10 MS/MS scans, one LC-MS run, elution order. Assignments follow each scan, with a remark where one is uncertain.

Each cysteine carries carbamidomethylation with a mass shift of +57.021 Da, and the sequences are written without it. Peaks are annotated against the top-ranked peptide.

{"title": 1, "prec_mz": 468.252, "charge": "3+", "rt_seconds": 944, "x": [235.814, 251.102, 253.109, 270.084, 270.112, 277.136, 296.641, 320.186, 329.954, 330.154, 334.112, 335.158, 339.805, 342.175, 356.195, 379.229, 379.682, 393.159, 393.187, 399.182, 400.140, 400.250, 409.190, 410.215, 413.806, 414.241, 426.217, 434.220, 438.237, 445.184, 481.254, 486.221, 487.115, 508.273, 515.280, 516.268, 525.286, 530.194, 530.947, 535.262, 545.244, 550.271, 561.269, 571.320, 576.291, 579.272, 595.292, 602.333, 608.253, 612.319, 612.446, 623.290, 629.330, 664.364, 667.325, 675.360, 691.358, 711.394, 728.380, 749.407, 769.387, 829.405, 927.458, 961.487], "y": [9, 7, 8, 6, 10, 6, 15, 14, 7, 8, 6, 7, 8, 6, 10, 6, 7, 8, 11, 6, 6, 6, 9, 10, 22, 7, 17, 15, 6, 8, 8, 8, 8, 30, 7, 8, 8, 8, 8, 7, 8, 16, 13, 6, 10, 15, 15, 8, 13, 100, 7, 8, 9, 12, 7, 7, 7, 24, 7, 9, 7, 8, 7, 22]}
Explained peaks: y3 +NHR (426.217); y4 +V (525.286); y5 +S (612.319); y6 +V (711.394); y6²⁺ (356.195); y8 +SY (961.487); y8²⁺ (481.254); y3-NH3 (409.190); y5-NH3 (595.292)
Possible identities: {"LKAESYVSVNHR": "90%"}

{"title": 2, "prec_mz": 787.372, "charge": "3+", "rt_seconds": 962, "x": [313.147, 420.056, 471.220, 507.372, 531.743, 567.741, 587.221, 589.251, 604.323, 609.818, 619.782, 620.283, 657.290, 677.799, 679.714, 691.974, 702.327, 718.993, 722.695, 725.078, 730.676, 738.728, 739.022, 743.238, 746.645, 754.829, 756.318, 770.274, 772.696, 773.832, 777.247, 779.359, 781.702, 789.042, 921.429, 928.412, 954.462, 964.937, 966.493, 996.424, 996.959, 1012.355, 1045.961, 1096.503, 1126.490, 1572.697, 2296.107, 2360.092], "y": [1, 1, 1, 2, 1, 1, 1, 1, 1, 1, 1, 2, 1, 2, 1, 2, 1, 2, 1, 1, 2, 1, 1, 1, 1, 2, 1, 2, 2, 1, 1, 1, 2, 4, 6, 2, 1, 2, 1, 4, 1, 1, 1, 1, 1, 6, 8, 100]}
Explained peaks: y8 (921.429); y11²⁺ +LGM[Oxidation] (619.782); y17²⁺ (996.424); y18²⁺ +V (1045.961); y19³⁺ +V (730.676); precursor-NH3³⁺ (781.702); precursor (2360.092)
Possible identities: {"AVVVHEKEDDLGM[Oxidation]GTDEESKR": "60%", "anything else": "40%"}

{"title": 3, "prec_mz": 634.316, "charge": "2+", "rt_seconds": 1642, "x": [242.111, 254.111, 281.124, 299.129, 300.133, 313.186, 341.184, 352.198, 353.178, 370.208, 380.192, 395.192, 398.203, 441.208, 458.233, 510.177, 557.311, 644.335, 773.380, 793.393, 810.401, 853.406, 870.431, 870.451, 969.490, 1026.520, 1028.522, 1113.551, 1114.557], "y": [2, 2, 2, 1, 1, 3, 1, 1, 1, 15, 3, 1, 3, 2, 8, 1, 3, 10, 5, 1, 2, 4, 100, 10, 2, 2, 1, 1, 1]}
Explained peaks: y4 (458.233); y5 +V (557.311); y6 +S (644.335); y7 +E (773.380); y8 +P (870.431); y9 +V (969.490); y10 +G (1026.520); y11 +S (1113.551); b3 +GPS (242.111); b4 +G (299.129); b5 +V (398.203); b9 (810.401); y4-NH3 (441.208); y8-NH3 (853.406); b4-H2O (281.124); b5-H2O (380.192); a5 (370.208); PSGV internal (341.184); y11 iso1 (1114.557)
Possible identities: {"GPSGVPESVPEGR": "99%"}

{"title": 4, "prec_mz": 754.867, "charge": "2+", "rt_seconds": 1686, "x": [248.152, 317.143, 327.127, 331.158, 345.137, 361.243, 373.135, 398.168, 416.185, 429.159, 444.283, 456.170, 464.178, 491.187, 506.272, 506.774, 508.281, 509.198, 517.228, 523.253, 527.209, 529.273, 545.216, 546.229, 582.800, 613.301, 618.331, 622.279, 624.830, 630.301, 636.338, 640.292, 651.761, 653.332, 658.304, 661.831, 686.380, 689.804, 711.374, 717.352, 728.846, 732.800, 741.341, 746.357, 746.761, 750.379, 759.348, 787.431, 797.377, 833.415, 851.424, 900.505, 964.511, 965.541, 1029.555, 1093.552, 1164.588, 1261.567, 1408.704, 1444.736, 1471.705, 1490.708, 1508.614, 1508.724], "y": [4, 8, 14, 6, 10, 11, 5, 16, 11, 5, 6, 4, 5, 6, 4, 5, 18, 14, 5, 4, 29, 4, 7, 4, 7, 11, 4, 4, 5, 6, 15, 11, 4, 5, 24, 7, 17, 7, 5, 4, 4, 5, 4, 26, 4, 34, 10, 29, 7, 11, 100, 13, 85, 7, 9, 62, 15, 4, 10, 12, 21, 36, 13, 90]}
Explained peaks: y3 +ITK (361.243); y4 +M[Oxidation] (508.281); y5 +Q (636.338); y6 +N (750.379); y7 +T (851.424); y8 +L (964.511); y9 +E (1093.552); y10 +A (1164.588); y10²⁺ (582.800); y12²⁺ +GT (661.831); b4 (345.137); b6 +AE (545.216); b7 +L (658.304); b8 +T (759.348); b12 (1261.567); y4-CH4SO (444.283); y5-H2O (618.331); y6-CH4SO (686.380); y7-CH4SO (787.431); y7-H2O (833.415); y9-CH4SO (1029.555); y13-H2O²⁺ (717.352); b4-H2O (327.127); b5-H2O (398.168); b6-H2O (527.209); b7-H2O (640.292); b8-H2O (741.341); a4 (317.143); precursor-NH3²⁺ (746.357); precursor (1508.724); TNQM[Oxidation] internal (491.187)
Possible identities: {"GEGTAELTNQM[Oxidation]ITK": "99%"}

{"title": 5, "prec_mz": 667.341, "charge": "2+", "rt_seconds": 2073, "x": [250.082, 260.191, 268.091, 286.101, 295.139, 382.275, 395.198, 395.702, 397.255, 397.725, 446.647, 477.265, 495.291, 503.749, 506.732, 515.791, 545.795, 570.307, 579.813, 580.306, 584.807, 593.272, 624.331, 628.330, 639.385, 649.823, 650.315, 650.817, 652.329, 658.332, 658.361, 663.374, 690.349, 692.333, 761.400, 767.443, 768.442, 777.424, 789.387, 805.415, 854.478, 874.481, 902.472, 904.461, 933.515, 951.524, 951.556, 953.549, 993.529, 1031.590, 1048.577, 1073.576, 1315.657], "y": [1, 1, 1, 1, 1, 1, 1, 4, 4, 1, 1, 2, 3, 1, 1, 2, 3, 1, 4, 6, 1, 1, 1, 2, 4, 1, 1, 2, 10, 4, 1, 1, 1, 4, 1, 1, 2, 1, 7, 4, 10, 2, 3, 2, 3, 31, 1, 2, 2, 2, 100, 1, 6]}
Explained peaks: y3 +HLK (397.255); y5 +LE (639.385); y6 +Q (767.443); y7 +S (854.478); y8 +P (951.524); y9 +P (1048.577); b2 +[Acetyl]-DQ (286.101); y8-H2O (933.515); y9-H2O²⁺ (515.791); y10-H2O²⁺ (579.813); y10-NH3²⁺ (580.306); b2-H2O (268.091); precursor-H2O²⁺ (658.332); PPSQLE internal (652.329); PSQLEH internal (692.333)
Possible identities: {"[Acetyl]-DQPPSQLEHLK": "99%"}

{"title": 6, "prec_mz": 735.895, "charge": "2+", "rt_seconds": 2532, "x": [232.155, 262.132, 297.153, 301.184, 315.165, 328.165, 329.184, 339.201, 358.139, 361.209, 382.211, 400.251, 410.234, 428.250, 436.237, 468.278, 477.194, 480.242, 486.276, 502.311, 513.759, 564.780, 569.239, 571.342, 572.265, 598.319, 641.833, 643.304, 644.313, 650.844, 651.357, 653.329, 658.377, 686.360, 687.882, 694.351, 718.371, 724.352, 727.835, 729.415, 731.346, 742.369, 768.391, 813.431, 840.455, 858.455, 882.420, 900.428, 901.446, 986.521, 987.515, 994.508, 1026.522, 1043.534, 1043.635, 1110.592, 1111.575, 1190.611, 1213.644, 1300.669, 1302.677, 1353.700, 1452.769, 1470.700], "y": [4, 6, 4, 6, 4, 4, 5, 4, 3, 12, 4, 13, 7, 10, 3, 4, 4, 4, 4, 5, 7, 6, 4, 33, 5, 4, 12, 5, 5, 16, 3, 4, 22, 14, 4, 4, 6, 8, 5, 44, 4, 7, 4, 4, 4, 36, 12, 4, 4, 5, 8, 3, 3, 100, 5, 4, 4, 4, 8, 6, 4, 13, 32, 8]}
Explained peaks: y3 +VDK (361.209); y5 +PL (571.342); y6 +S (658.377); y7 +A (729.415); y8 +E (858.455); y9 +Q (986.521); y10 +G (1043.534); y12 +GL (1213.644); y13 +S (1300.669); y13²⁺ (650.844); y14²⁺ +A (686.360); b4 (315.165); b5 +L (428.250); b8 +GQE (742.369); b10 +AS (900.428); b12 +PL (1110.592); y8-H2O (840.455); y10-NH3 (1026.522); y10-NH3²⁺ (513.759); y12-H2O²⁺ (598.319); y13-H2O²⁺ (641.833); y14-H2O (1353.700); b4-H2O (297.153); b5-H2O (410.234); b8-H2O (724.352); b10-H2O (882.420); ASGL internal (329.184)
Possible identities: {"VASGLGQEASPLVDK": "99%"}

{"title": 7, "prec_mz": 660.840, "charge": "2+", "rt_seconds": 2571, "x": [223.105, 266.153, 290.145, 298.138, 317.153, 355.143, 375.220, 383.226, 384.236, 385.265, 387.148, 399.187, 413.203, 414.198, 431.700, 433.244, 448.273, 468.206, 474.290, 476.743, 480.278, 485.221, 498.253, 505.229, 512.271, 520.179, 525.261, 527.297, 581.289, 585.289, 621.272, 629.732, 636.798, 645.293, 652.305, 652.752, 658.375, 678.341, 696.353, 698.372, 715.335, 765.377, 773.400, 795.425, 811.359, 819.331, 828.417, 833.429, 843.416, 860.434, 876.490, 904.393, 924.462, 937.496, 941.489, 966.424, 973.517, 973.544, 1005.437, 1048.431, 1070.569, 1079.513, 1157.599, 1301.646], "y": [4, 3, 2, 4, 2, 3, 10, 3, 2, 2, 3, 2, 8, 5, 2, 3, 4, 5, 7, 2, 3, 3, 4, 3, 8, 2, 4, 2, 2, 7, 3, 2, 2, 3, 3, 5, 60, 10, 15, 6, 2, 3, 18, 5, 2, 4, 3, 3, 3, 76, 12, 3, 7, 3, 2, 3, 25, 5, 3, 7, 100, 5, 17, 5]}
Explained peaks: y3 +VEK (375.220); y4 +V (474.290); y6 +PS (658.375); y7 +D (773.400); y8 +S (860.434); y9 +L (973.517); y10 +P (1070.569); y11 +S (1157.599); a2 (223.105); PSVV internal (383.226); SDPS internal (387.148); DPSV internal (399.187); PLSD internal (413.203); PSVVE internal (512.271)
Possible identities: {"YSPLSDPSVVEK": "99%"}

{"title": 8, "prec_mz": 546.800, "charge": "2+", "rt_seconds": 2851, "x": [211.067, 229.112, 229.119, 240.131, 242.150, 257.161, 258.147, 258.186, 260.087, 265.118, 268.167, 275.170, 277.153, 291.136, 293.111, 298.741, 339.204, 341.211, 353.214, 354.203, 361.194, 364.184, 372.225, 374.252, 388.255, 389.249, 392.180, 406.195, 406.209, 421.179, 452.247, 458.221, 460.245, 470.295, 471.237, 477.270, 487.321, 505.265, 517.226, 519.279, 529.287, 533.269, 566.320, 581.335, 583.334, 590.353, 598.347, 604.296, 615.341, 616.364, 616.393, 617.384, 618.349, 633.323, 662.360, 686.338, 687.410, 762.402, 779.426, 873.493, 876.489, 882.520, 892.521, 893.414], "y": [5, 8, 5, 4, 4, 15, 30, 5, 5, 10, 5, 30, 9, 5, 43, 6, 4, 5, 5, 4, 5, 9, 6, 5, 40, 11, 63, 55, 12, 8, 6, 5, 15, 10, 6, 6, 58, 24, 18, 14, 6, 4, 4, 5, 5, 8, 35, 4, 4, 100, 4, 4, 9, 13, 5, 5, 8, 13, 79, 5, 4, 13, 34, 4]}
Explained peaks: y2 +QK (275.170); y3 +L (388.255); y4 +V (487.321); y5 +E (616.364); y6 +Y (779.426); y2-H2O (257.161); y2-NH3 (258.147); y4-NH3 (470.295); y6-NH3 (762.402); EV internal (229.119); LQ internal (242.150); YE-CO internal (265.118); LY internal (277.153); YE internal (293.111); YEV internal (392.180); ELY internal (406.195); LYEV internal (505.265)
Possible identities: {"AELYEVLQK": "99%"}

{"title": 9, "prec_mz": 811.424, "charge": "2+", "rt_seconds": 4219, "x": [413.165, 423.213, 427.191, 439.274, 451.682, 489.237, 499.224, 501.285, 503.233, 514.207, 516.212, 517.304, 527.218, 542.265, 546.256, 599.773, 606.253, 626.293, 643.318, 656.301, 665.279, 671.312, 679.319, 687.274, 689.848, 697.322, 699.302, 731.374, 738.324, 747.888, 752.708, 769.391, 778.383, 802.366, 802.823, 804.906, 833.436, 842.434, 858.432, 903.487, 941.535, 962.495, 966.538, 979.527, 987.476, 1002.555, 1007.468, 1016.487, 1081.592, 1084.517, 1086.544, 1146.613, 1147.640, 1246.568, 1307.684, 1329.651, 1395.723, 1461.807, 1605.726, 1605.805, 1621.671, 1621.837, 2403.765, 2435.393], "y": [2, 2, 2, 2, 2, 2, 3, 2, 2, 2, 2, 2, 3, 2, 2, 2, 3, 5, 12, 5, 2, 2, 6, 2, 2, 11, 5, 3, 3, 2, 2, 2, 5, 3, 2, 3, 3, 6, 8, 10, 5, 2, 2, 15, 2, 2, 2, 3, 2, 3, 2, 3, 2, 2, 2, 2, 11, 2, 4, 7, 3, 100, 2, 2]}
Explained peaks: y4 (542.265); y5 +N (656.301); y6 +L (769.391); y8 +PI (979.527); y11 +DNV (1307.684); b5 (643.318); b8 +PIL (966.538); y8-NH3 (962.495); b4-NH3 (527.218); b5-NH3 (626.293); precursor (1621.837)
Possible identities: {"KWDNVPILNMYTK": "90%"}

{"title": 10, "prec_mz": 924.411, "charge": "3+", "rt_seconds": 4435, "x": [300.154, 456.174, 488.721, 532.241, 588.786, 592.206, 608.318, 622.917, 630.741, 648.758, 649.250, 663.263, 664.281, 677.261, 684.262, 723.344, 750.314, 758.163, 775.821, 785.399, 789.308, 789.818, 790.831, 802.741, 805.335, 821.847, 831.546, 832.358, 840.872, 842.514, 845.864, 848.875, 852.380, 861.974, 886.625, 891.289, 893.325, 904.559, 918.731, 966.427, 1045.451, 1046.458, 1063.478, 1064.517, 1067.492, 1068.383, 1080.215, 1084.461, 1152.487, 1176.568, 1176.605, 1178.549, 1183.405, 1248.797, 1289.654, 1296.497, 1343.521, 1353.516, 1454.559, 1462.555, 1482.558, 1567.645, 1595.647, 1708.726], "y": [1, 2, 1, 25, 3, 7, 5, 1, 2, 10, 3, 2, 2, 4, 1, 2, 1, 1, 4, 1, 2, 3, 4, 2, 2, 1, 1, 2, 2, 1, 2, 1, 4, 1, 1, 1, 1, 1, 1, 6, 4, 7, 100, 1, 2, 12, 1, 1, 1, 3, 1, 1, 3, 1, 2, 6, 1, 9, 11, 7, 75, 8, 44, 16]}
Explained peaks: y5 (608.318); y6 +D (723.344); y7 +E (852.380); y8 +N (966.427); y9 +P (1063.478); y9²⁺ (532.241); y10 +L (1176.568); y10²⁺ (588.786); y11 +L (1289.654); b9 (1068.383); b10 +D (1183.405); b10²⁺ (592.206); b11 +L (1296.497); b11²⁺ (648.758); b12 +G (1353.516); b12²⁺ (677.261); b13 +E (1482.558); b14 +L (1595.647); b15 +L (1708.726); y9-H2O (1045.451); y9-NH3 (1046.458); b14-H2O²⁺ (789.308); b14-NH3²⁺ (789.818); b15-H2O²⁺ (845.864); b21-H2O²⁺ (1152.487); a13 (1454.559); a14 (1567.645); precursor-NH3³⁺ (918.731); LGE internal (300.154); PNED internal (456.174)
Possible identities: {"NDQDHDEDVDLGELLPNEDGTFQR": "90%"}

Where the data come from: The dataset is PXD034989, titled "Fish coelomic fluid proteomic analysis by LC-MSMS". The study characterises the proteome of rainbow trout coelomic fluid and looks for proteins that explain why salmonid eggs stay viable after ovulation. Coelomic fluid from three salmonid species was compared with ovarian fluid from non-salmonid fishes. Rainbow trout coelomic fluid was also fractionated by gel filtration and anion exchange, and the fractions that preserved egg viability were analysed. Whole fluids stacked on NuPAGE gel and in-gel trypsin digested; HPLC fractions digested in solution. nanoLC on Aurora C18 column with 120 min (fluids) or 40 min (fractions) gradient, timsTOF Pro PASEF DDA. Digestion: trypsin. The instrument was timsTOF Pro.